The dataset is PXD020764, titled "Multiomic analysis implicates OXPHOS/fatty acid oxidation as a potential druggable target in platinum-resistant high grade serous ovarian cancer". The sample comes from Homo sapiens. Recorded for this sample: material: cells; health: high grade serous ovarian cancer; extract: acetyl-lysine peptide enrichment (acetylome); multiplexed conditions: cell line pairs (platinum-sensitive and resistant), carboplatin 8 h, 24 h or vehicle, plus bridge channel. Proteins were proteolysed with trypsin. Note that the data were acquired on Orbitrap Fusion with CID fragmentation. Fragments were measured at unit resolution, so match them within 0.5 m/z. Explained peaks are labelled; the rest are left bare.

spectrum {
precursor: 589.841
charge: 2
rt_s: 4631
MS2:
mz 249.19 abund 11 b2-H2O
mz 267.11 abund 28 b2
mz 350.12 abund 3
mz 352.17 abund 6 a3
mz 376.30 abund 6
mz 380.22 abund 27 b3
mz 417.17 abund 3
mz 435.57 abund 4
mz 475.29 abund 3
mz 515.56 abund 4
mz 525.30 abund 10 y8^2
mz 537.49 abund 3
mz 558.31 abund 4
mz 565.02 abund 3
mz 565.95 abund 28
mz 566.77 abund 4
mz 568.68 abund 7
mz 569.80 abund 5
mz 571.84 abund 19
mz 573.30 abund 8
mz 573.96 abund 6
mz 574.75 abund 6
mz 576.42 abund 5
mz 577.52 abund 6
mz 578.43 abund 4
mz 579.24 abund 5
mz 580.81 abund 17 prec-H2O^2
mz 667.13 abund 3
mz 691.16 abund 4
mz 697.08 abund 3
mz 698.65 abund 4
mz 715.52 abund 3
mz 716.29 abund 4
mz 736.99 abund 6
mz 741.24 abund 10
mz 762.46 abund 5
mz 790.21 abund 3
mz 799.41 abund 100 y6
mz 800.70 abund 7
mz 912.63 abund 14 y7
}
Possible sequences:
- [Acetyl]-SHLPMK[Acetyl]LLR - high
Mods: acetylation on the N-terminus and acetylation on K6 | Formula: C53H91N15O13S | Calculated monoisotopic mass: 1177.6641 Da | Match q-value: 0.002 | Source protein: ATP-dependent RNA helicase DDX18 (DDX18, Q9NVP1) | Residues whose order the peaks leave open: P4-R9